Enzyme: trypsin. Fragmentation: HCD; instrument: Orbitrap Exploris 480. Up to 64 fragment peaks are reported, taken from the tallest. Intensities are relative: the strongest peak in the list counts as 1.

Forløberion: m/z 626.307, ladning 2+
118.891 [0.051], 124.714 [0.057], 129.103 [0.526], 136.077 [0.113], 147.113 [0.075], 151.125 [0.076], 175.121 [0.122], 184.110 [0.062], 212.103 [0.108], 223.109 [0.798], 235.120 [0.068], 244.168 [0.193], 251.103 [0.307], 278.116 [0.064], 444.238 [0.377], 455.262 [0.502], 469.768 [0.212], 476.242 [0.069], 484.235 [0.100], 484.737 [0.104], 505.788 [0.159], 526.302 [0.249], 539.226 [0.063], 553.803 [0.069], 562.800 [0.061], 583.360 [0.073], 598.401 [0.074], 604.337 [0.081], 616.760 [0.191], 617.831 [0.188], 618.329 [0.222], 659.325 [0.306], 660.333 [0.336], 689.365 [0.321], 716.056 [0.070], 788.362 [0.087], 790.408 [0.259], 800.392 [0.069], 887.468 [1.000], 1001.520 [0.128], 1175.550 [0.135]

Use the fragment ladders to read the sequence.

Precursor at m/z 626.307 and 2+, hence neutral mass 1250.599 Da.

The y ladder begins at 19.018 (water plus a proton) and is read from the C-terminus:
y1 147.113: +128.095 = K
y2 244.168: +97.055 = P
y4 455.262: +211.094 = maybe N + P; order not shown
y5 526.302: +71.040 = A
y6 689.365: +163.063 = Y
y7 790.408: +101.043 = T
y8 887.468: +97.060 = P
y9 1001.520: +114.052 = N
MH+ - last y ion: 250.09 = maybe C + F, or S + Y; order not shown

These steps get as far as <250.09>NPTYA<211.094>PK, leaving the gaps open.

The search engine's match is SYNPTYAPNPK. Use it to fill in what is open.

SY accounts for the 250.09 gap (calc. 250.095).
PN accounts for the 211.094 gap (calc. 211.096).
Whole peptide: calculated 1250.593 Da, measured 1250.599.

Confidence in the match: 99%
Peaks accounted for:
m/z 129.103: y1-H2O
m/z 136.077: immonium Y
m/z 147.113: y1
m/z 184.110: internal-NP-CO
m/z 212.103: internal-NP
m/z 223.109: a2
m/z 244.168: y2
m/z 251.103: b2
m/z 278.116: internal-YN
m/z 444.238: y8^2
m/z 455.262: y4
m/z 526.302: y5
m/z 689.365: y6
m/z 790.408: y7
m/z 887.468: y8
m/z 1001.520: y9